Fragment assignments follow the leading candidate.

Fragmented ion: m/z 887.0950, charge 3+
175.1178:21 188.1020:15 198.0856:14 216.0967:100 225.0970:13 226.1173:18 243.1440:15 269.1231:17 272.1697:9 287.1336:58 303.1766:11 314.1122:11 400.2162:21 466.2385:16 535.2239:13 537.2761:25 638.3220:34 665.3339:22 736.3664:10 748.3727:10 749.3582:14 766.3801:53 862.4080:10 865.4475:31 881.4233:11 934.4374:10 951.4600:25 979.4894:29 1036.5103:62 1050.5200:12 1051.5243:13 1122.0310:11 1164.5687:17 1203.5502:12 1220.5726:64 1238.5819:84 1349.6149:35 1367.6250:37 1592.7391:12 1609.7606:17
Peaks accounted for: 175.1178 = y1 | 188.1020 = a2 | 198.0856 = b2-H2O | 216.0967 = b2 | 225.0970 = int(HS) | 243.1440 = int(NK) | 269.1231 = b3-H2O | 287.1336 = b3 | 303.1766 = y2 | 400.2162 = b4 | 466.2385 = y3 | 537.2761 = y4 | 638.3220 = y5 | 665.3339 = b6 | 749.3582 = y6-NH3 | 766.3801 = y6 | 862.4080 = b8-H2O | 865.4475 = y7 | 881.4233 = precursor-NH3 3+ | 934.4374 = b9-NH3 | 951.4600 = b9 | 979.4894 = y8 | 1036.5103 = y9 | 1050.5200 = b10 | 1051.5243 = b10 M+1 | 1122.0310 = y19-NH3 2+ | 1164.5687 = b11 | 1220.5726 = y10-H2O | 1238.5819 = y10 | 1349.6149 = y11-H2O | 1367.6250 = y11 | 1592.7391 = y13-NH3 | 1609.7606 = y13
ID: NTALQHSQAVNKEW[Oxidation]GNVQTAYQR [highly likely, 90%]
Mods: oxidation on W14 | Elemental formula: C113H175N37O38 | Theoretical neutral mass: 2658.2899 Da | Matched intensity: 92% | Backbone bonds with an ion: 18 of 22 | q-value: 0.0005 | Organism: Flavobacterium johnsoniae | Precursor neutral mass: 2658.263 Da | Stretches of unproven order: N1-T2, Q5-H6, S7-A9

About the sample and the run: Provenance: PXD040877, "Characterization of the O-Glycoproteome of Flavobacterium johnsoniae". This one is from Flavobacterium johnsoniae UW101. Experimental condition: strain: UW101; material: soluble fraction; extract: SDS-PAGE gel bands, trypsin digest. Digestion protease: trypsin. Note that the instrument was Orbitrap Fusion Lumos.